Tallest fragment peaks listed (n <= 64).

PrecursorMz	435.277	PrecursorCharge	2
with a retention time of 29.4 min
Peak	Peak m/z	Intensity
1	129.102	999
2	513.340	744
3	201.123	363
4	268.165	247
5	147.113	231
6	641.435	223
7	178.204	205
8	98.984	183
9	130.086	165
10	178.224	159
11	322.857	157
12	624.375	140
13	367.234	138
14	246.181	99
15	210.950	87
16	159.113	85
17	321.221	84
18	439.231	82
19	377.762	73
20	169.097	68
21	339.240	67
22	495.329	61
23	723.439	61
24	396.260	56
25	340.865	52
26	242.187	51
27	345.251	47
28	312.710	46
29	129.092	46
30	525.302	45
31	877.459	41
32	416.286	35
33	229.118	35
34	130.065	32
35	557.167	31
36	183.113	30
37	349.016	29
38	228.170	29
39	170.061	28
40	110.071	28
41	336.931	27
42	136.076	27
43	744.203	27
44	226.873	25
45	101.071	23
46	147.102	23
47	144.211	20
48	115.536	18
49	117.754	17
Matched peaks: y1-H2O at 129.102; y1-NH3 at 130.086; y1 at 147.113; int. PA at 169.097; a2 at 201.123; y2-H2O at 228.170; b2 at 229.118; int. LK at 242.187; y2 at 246.181; int. PAV at 268.165; y6-NH3(2+) at 312.710; y6(2+) at 321.221; int. LKP at 339.240; y3 at 345.251; int. PAVV at 367.234; y7(2+) at 377.762; int. KPAV at 396.260; y4 at 416.286; y5 at 513.340; b5 at 525.302; b6 at 624.375; y6 at 641.435; b7 at 723.439
Sequences that fit:
* DLKPAVVK, 99%
Calculated monoisotopic mass: 868.5382 Da
Share of listed intensity explained: 72%
Bond coverage: 7 of 7
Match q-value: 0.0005
Protein match: PZP alpha-2-macroglobulin like (LOC100430319, A0A5F7Z808)
Residues: 1448-1455
Precursor neutral mass: 868.539 Da
Order not shown by the fragments: none

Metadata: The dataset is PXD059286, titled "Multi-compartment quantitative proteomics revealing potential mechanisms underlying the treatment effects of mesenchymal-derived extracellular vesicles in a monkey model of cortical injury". Sample: Macaca mulatta. The sample: material: depleted plasma; health: cortical injury of primary motor cortex; time: 14 days after injury (before second infusion). The peptides result from digestion with trypsin. Precursors were fragmented using HCD; instrument: Orbitrap Fusion Lumos.